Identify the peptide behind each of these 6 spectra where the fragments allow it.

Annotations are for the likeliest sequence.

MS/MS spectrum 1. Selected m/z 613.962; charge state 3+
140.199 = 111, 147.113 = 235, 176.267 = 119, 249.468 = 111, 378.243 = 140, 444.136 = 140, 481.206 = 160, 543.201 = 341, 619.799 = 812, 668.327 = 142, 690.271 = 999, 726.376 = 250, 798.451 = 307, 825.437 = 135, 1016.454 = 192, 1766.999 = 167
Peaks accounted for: y(1) = 147.11, b(3) = 444.14, int(LDDH) = 481.21, b(4) = 543.20, b(5) = 690.27, y(6) = 726.38, y(7) = 825.44
Potential peptides:
1. C(+39.99)YHVFPVEVLDDHVK (0.40)
2. something unlisted (0.60)

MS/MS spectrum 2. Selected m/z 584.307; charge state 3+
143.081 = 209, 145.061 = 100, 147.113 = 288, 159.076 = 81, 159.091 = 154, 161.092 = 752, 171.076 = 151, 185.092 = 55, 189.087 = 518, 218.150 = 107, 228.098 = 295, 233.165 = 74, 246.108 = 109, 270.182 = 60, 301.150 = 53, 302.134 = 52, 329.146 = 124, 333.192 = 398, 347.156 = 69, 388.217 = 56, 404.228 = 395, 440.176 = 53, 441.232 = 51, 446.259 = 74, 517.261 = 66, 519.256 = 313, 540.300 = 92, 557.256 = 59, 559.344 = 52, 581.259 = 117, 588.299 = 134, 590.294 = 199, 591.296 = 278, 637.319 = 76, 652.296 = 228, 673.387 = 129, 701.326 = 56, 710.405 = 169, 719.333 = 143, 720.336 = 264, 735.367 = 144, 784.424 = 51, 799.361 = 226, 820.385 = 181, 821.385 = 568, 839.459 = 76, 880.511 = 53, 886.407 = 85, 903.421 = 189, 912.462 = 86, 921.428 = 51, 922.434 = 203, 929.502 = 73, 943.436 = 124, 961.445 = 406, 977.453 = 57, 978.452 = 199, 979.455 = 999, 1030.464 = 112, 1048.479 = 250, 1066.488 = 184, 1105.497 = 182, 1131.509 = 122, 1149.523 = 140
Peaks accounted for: y(1) = 147.11, b(3) = 270.18, y(4)-CH4SO = 388.22, y(5)-CH4SO = 517.26, y(5) = 581.26, y(6)-CH4SO = 588.30, y(6) = 652.30, y(7)-CH4SO = 735.37, y(7) = 799.36, b(9) = 839.46
Potential peptides:
1. VGILANN(+0.98)GVLFAESAM(+15.99)K (0.65)
2. VGILAN(+0.98)NGVLFAESAM(+15.99)K (0.10)
3. something unlisted (0.25)
The peaks do not settle the modification site.

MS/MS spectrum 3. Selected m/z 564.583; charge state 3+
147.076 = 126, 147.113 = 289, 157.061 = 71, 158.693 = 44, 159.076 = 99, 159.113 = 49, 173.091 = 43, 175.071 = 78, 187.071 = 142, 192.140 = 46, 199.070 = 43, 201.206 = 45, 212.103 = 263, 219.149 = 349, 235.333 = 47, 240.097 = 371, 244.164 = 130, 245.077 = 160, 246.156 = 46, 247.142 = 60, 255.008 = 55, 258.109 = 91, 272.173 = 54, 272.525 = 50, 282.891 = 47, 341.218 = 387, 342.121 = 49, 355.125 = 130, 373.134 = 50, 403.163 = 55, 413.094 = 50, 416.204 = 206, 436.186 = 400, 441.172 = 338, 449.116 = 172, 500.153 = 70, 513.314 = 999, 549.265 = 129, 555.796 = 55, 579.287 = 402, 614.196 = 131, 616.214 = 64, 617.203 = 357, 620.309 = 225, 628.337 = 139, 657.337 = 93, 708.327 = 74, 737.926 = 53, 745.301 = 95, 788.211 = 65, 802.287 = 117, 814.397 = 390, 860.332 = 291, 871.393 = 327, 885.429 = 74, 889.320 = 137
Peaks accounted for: y(1) = 147.11, a(2) = 219.15, b(2) = 247.14, int(IC(+57.02)E) = 403.16, y(7)^2 = 416.20, y(3) = 436.19, int(HSC(+57.02)D) = 500.15, y(4) = 549.27, y(5) = 620.31, b(6) = 745.30, b(7) = 860.33
Potential peptides:
1. FVNHSC(+57.02)DPNAIC(+57.02)EK at M+1 (0.99)
Bonds covered: 7 of 13
From protein: Histone-lysine N-methyltransferase (met-1, A4LBC2)
Location: 760-773
Taxon: Caenorhabditis elegans

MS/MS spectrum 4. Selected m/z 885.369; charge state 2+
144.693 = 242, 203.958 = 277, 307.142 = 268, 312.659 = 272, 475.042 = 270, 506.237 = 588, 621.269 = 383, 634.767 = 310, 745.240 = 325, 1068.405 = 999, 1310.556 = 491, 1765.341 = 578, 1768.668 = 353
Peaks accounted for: y(2) = 307.14, y(4) = 506.24, y(5) = 621.27, y(9) = 1068.41
Potential peptides:
1. AGTTEEIC(+57.02)DATN(+0.98)AQC(+57.02)K (0.85)
2. something unlisted (0.15)
Bonds covered: 4 of 15
From protein: Laminin-like protein epi-1 (epi-1, Q21313)
Location: 1559-1574
Taxon: Caenorhabditis elegans

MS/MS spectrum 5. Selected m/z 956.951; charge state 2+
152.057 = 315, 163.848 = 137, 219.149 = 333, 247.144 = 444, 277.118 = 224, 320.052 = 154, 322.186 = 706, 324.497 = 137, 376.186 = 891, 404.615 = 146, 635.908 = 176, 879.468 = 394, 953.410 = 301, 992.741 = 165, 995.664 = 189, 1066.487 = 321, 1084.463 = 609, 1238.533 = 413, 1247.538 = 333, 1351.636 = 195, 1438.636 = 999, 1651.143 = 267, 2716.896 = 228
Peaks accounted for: a(2) = 219.15, b(2) = 247.14, int(FE) = 277.12, y(2) = 322.19, b(3) = 376.19, y(8) = 953.41, y(9) = 1066.49, y(11) = 1238.53, y(12) = 1351.64, y(13) = 1438.64
Potential peptides:
1. VFEVSLGDLNN(+0.98)SEADFR (0.45)
2. VFEVSLGDLN(+0.98)NSEADFR (0.45)
The peaks do not settle the modification site.
From protein: Small ribosomal subunit protein eS1 (rps-3A, P48154)
Location: 64-80
Taxon: Caenorhabditis elegans

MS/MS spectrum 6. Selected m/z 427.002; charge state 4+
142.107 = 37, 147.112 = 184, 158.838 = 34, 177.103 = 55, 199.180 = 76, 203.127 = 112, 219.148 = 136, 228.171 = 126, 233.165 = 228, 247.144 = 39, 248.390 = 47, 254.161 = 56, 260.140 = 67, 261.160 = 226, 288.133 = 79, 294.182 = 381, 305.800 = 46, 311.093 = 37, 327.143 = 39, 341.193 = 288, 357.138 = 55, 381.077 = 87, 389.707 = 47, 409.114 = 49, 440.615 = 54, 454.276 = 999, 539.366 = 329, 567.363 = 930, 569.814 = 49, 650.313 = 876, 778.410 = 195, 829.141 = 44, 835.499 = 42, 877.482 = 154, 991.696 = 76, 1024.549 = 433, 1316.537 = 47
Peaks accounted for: y(1) = 147.11, int(FV-CO) = 219.15, int(VK) = 228.17, int(IF-CO) = 233.17, int(FV) = 247.14, b(2) = 254.16, y(7)^3 = 260.14, int(IF) = 261.16, y(2) = 294.18, b(3) = 341.19, int(PSGD) = 357.14, y(7)^2 = 389.71, b(4) = 454.28, a(5) = 539.37, b(5) = 567.36, y(6) = 650.31, y(7) = 778.41, y(8) = 877.48, y(9) = 1024.55
Potential peptides:
1. RPSILIFVKPSGDFK at M+1 (0.99)
Bonds covered: 10 of 14
From protein: Putative H/ACA ribonucleoprotein complex subunit 2-like protein (Y48A6B.3, Q9XXD4)
Location: 131-145
Taxon: Caenorhabditis elegans

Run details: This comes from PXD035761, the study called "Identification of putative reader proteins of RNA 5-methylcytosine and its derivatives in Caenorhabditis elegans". The analysed material came from Caenorhabditis elegans. Protease: trypsin. The mass spectrometer was Q Exactive. Multiply charged fragments may be listed at their singly charged m/z, since the data were charge-deconvoluted.